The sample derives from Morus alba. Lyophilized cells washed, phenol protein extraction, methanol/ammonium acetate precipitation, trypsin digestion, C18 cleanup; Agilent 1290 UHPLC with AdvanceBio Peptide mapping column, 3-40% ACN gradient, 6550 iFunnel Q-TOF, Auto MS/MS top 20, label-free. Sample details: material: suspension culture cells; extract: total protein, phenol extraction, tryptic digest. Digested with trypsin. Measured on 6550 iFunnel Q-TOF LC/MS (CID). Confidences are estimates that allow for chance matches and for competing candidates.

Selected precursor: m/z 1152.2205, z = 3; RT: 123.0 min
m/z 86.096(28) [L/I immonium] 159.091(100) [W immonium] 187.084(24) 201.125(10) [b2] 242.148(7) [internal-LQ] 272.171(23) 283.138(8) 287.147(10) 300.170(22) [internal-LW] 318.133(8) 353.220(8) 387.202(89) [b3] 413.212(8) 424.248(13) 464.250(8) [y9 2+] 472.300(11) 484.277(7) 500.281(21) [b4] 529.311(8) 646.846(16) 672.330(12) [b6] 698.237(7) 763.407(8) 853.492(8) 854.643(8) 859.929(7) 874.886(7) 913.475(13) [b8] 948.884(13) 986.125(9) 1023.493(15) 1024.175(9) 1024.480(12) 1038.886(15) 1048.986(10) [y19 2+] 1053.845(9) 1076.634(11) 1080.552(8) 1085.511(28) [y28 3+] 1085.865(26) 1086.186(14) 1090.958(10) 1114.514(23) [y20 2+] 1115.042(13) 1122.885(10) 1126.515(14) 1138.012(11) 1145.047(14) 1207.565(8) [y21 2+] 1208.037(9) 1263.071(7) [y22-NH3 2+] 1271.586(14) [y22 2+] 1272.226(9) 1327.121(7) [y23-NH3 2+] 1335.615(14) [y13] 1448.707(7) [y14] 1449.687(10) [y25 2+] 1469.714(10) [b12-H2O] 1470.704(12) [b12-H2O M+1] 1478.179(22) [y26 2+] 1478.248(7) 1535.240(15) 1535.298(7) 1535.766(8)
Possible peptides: {"SLWIGDLQQWMEENYLISCFAHTGEALTAK": "90%"}
PTMs: none; Molecular formula: C156H232N38O47S2; Calculated monoisotopic mass: 3453.6373 Da; Error: +0.7 ppm; Share of listed intensity explained: 51%; Bond coverage: 12 of 29; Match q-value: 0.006; Observed mass: 3453.640 Da; Order taken from the database: S1-L2, L7-Q8, E12-L16, S18-A21, H22-K30